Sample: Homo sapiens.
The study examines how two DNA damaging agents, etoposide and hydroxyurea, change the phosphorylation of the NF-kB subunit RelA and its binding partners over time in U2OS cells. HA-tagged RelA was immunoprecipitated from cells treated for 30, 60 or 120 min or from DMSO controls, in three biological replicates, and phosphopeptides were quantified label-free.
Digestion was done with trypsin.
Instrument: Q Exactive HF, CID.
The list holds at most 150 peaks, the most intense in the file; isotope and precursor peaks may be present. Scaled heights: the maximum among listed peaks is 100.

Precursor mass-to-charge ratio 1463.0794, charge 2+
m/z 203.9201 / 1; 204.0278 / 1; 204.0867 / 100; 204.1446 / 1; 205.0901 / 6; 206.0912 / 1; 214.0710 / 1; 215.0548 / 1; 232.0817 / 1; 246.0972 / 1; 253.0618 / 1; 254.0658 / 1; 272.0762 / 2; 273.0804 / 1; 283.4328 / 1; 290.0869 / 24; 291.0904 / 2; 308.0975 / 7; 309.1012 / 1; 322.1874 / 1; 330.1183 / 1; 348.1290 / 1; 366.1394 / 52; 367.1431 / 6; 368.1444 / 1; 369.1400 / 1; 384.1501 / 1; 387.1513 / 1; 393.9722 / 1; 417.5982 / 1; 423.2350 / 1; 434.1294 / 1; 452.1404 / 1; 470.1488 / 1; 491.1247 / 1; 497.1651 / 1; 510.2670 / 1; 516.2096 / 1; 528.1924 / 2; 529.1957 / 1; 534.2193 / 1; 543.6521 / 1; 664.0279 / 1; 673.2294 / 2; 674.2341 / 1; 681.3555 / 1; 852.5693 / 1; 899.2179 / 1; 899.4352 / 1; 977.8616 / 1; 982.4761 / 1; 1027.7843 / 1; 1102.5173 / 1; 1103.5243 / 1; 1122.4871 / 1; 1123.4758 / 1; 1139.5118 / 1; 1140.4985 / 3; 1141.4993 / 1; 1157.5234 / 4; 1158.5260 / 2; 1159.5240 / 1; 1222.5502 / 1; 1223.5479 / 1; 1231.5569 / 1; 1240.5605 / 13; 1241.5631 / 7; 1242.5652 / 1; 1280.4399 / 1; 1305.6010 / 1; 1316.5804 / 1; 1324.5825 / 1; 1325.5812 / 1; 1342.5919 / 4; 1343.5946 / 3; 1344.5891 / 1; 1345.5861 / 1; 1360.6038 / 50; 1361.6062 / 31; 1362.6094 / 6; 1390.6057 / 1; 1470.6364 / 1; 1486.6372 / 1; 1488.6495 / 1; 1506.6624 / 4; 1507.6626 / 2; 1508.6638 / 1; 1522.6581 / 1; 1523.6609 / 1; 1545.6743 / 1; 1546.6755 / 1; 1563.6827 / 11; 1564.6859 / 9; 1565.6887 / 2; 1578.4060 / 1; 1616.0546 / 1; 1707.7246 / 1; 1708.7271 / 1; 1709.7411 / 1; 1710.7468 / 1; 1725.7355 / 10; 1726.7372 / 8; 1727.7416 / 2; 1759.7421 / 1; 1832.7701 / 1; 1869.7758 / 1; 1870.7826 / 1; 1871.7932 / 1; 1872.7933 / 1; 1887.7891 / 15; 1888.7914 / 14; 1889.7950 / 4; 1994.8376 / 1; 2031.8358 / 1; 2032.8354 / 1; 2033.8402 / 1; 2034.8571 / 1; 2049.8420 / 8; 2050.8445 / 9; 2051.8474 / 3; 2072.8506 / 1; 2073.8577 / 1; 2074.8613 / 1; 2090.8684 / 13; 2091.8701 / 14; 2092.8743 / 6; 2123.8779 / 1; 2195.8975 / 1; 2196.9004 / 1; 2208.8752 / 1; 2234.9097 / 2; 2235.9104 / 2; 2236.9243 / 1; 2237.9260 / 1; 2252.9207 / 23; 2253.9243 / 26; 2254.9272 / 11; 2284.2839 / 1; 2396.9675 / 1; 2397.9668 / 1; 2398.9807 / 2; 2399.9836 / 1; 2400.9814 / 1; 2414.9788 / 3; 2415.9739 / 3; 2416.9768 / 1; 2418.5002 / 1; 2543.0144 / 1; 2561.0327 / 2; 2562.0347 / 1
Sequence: none found
Precursor neutral mass: 2924.144 Da